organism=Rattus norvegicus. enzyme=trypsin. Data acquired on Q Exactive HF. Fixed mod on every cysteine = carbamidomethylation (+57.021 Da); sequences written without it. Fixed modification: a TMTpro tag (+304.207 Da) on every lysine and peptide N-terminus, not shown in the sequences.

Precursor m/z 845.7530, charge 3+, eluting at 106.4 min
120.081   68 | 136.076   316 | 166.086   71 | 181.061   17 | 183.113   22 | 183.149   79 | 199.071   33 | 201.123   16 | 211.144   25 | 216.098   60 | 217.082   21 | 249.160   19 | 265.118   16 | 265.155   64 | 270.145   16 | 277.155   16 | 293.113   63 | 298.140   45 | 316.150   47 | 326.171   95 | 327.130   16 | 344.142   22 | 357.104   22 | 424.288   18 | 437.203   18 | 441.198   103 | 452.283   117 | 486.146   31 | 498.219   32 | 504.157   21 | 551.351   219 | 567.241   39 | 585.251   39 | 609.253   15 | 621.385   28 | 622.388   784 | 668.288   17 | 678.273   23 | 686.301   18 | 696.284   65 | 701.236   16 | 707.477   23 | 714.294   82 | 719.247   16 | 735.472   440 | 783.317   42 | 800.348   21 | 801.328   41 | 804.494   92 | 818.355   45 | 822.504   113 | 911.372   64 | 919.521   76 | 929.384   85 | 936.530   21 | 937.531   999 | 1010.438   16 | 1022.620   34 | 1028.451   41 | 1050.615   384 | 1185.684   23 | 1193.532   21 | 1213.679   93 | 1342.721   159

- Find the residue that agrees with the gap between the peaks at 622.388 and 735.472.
  Observed difference: 113.084. Matching residue: leucine or isoleucine (L/I). Residue mass: 113.084.

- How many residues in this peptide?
  A total of 20 residues.

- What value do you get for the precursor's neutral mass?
  2534.237 Da, which is the difference m/z − 1.00728 multiplied by 3.

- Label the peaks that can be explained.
  166.086: y1
265.155: y2
1193.532: y11
452.283: b1
551.351: b2
622.388: b3
735.472: b4
822.504: b5
937.531: b6
1050.615: b7
1213.679: b8
1342.721: b9
804.494: b5-H2O
919.521: b6-H2O
424.288: a1
707.477: a4
1022.620: a7
1185.684: a8
183.113: internal IS-H2O
183.149: internal PI-CO
199.071: internal SE-H2O
201.123: internal IS
211.144: internal PI
216.098: internal SQ
217.082: internal SE
249.160: internal LY-CO
265.118: internal YE-CO
277.155: internal LY
293.113: internal YE
298.140: internal ISD-H2O
316.150: internal ISD
326.171: internal PID
441.198: internal PIDD
498.219: internal PIDDG
585.251: internal PIDDGS
120.081: F immonium
136.076: Y immonium

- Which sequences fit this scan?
  FVAISDLYEPIDDGSESQVF
Estimated confidence: confident, 99%

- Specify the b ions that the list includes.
  b1, b2, b3, b4, b5, b6, b7, b8 and b9.

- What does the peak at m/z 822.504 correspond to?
  That peak, m/z 822.504, is b5: the first 5 residues (FVAIS), charge 1+.

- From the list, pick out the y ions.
  y1, y2 and y11.